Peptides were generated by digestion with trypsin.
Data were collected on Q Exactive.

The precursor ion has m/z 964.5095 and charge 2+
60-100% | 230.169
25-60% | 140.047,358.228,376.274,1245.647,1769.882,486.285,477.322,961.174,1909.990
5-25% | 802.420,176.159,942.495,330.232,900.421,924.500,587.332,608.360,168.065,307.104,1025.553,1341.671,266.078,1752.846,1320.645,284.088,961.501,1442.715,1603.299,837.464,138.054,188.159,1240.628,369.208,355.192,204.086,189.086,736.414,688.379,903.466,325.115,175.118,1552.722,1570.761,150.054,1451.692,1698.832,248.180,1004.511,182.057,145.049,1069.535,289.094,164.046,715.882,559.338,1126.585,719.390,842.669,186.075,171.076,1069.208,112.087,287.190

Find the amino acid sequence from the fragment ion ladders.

A precursor at m/z 964.5095 with charge 2+ means a neutral mass of 1927.004 Da.

y ions: C-terminus first, starting mass water plus a proton (19.018):
y1 376.274: +357.256 = K(+229.16)
y2 477.322: +101.048 = T
y3 608.360: +131.038 = M
y4 736.414: +128.054 = Q
y5 837.464: +101.050 = T
y6 924.500: +87.036 = S
y7 1025.553: +101.053 = T
y8 1126.585: +101.032 = T
y9 1240.628: +114.043 = N
y10 1341.671: +101.043 = T
y11 1442.715: +101.044 = T
y12 1570.761: +128.046 = Q
What is left from the last y ion to MH+: 357.25 = Q with the terminal +229.16

Stepping through the b ions from the N-terminus, beginning from a proton (1.007):
b1 358.228: +357.221 = Q with the terminal +229.16
b2 486.285: +128.057 = Q
b3 587.332: +101.047 = T
b4 688.379: +101.047 = T
b5 802.420: +114.041 = N
b6 903.466: +101.046 = T
b7 1004.511: +101.045 = T
b 1320.645: +316.134 = a gap (could be C(+57.02) + R, in either order)
b 1451.692: +131.047 = M
b 1552.722: +101.030 = T
Whole peptide (MH+, less water) minus the last b ion: 357.28 = K(+229.16)

The peptide that matches is [TMT6plex]-QQTTNTTSTQMTK[TMT6plex], with a calculated mass of 1927.009 Da.

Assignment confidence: confident, 99%
Assigned peaks: 230.169 tag ion, 330.232 a1, 358.228 b1, 376.274 y1, 477.322 y2, 486.285 b2, 559.338 a3, 587.332 b3, 608.360 y3, 688.379 b4, 719.390 y4-NH3, 736.414 y4, 802.420 b5, 837.464 y5, 903.466 b6, 924.500 y6, 1004.511 b7, 1025.553 y7, 1126.585 y8, 1240.628 y9, 1320.645 b10, 1341.671 y10, 1442.715 y11, 1451.692 b11, 1552.722 b12, 1570.761 y12